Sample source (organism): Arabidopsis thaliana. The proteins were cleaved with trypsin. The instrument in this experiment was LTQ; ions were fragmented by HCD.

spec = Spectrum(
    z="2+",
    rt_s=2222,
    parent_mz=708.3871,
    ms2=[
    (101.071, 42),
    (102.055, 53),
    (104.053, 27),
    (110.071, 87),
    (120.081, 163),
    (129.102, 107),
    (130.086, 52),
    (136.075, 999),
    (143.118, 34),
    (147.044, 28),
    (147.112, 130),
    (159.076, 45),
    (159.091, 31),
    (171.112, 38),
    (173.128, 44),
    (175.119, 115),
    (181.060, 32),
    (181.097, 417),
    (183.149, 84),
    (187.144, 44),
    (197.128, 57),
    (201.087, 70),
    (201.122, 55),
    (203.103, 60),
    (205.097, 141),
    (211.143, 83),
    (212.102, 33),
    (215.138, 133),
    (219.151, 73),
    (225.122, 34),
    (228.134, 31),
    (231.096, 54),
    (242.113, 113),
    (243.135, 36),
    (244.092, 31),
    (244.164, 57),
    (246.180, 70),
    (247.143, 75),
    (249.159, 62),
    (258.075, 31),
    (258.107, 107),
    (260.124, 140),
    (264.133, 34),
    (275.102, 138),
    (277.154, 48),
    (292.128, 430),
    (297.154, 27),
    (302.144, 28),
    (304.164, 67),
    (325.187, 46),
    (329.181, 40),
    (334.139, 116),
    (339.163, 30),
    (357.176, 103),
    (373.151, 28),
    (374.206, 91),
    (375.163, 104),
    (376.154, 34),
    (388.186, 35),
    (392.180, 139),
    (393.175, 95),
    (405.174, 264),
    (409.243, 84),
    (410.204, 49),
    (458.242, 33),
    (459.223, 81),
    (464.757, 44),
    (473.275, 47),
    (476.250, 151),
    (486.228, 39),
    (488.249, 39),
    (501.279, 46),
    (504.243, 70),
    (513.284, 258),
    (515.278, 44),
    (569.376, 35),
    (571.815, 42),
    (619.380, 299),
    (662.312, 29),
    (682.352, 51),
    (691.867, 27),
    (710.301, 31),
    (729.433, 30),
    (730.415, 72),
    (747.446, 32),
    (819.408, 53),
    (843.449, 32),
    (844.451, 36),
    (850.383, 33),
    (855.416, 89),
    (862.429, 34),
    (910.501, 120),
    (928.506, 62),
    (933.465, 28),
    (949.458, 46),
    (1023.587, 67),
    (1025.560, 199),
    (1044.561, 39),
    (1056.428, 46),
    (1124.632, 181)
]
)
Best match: YQTLYQPLYVK - 0.90
Modified residues: none
Molecular formula: C69H102N14O18
Calculated monoisotopic mass: 1414.7497 Da
Precursor error: +7.1 ppm
Intensity explained: 37%
Cleavages seen: 7 of 10
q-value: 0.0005
Order not shown by the fragments: Y1-Q2, Y5-Q6, P7-L8
Fragment ions: Q immonium = 101.071, y1-H2O = 129.102, y1-NH3 = 130.086, Y immonium = 136.075, y1 = 147.112, y2 = 246.180, a2 = 264.133, b2-NH3 = 275.102, b2 = 292.128, internal PLY = 374.206, b3-H2O = 375.163, b3-NH3 = 376.154, b3 = 393.175, y3 = 409.243, internal PLYV = 473.275, b4-H2O = 488.249, y5 = 619.380, y6-NH3 = 730.415, y7 = 910.501, y8 = 1023.587, y9 = 1124.632